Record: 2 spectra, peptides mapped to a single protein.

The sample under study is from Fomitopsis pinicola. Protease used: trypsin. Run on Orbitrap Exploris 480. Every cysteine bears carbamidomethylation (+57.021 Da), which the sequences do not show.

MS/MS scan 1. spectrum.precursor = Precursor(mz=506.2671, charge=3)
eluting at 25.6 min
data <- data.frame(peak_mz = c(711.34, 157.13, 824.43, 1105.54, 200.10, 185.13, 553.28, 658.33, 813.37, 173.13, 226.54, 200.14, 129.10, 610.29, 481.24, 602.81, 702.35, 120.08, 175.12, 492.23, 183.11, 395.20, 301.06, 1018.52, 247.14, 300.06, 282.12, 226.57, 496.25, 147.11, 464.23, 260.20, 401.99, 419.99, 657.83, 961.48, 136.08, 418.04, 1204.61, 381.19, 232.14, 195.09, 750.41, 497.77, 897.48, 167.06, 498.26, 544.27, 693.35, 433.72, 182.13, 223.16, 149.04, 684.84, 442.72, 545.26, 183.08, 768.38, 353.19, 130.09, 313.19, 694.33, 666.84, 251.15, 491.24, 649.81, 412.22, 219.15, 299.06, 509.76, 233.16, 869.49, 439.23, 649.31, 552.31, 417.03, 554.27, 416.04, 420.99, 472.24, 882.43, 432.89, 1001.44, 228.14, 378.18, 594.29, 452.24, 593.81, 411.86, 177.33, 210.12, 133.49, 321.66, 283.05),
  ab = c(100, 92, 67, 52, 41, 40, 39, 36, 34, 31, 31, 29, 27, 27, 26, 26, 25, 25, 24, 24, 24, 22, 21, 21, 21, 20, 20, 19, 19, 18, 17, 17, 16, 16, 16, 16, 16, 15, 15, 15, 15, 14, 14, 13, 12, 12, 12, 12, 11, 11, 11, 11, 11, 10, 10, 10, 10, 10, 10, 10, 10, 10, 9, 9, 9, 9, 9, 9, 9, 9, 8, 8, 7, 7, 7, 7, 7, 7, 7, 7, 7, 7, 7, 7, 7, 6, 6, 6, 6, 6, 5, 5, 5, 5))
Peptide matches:
- LAQVSGHLTNTYGR | 99%
Identified fragments: y_1 175.12 | y_2 232.14 | y_3 395.20 | y_4 496.25 | y_5 610.29 | y_6 711.34 | y_7 824.43 | y_8 961.48 | y_8²⁺ 481.24 | y_9 1018.52 | y_9²⁺ 509.76 | y_10 1105.54 | y_10²⁺ 553.28 | y_11 1204.61 | y_11²⁺ 602.81 | y_12²⁺ 666.84 | y_13²⁺ 702.35 | b_2 185.13 | b_3 313.19 | y_3-NH3 378.18 | y_6-NH3 694.33 | y_8-H2O²⁺ 472.24 | y_10-H2O²⁺ 544.27 | y_11-H2O²⁺ 593.81 | y_11-NH3²⁺ 594.29 | y_12-H2O²⁺ 657.83 | y_12-NH3²⁺ 658.33 | y_13-H2O²⁺ 693.35 | a_2 157.13 | internal-GH 195.09 | internal-AQ 200.10 | internal-QV-CO 200.14 | internal-HL-CO 223.16 | internal-QV 228.14 | internal-HL 251.15 | internal-SGH 282.12 | internal-VSGH 381.19 | imm(Y) 136.08

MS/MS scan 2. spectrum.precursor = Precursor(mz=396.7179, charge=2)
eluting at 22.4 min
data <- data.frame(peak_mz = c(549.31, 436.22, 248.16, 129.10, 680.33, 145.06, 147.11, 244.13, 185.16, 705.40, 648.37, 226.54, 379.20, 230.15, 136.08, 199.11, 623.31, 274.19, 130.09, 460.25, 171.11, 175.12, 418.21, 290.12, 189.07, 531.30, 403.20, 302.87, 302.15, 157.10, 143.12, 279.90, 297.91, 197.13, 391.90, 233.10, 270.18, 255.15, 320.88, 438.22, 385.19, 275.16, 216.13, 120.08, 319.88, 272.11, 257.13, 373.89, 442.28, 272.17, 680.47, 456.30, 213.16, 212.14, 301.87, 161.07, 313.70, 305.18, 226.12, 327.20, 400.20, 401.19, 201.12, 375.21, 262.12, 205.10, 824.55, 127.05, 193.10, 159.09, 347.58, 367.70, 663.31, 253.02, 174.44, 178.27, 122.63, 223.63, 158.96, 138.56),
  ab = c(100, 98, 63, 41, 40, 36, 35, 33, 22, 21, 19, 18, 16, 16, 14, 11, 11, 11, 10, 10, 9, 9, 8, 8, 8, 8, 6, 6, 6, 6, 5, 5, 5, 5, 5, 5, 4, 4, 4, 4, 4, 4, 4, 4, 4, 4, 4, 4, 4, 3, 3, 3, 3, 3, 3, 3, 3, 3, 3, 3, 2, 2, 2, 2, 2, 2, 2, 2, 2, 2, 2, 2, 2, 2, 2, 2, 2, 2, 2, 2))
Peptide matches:
- SGVIGMTK | 99%
Identified fragments: y_1 147.11 | y_2 248.16 | y_3 379.20 | y_4 436.22 | y_5 549.31 | y_5²⁺ 275.16 | y_6 648.37 | y_7 705.40 | b_2 145.06 | b_3 244.13 | y_1-H2O 129.10 | y_1-NH3 130.09 | y_2-H2O 230.15 | y_4-H2O 418.21 | y_5-H2O 531.30 | b_2-H2O 127.05 | b_3-H2O 226.12 | a_3 216.13 | internal-IG-CO 143.12 | internal-GV 157.10 | internal-GM-CO 161.07 | internal-IG 171.11 | internal-VI-CO 185.16 | internal-GM 189.07 | internal-MT-CO 205.10 | internal-VI 213.16 | internal-MT 233.10 | internal-GVI 270.18 | internal-GMT-H2O 272.11 | internal-GMT 290.12 | internal-IGM 302.15 | internal-GVIG 327.20 | internal-IGMT 403.20

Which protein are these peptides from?
NAD-binding protein (FOMPIDRAFT_1024125, S8E8I2, Fomitopsis schrenkii).

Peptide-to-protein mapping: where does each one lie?
LAQVSGHLTNTYGR (5-18), SGVIGMTK (179-186).

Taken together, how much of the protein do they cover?
They cover 22 of 284 residues (8%).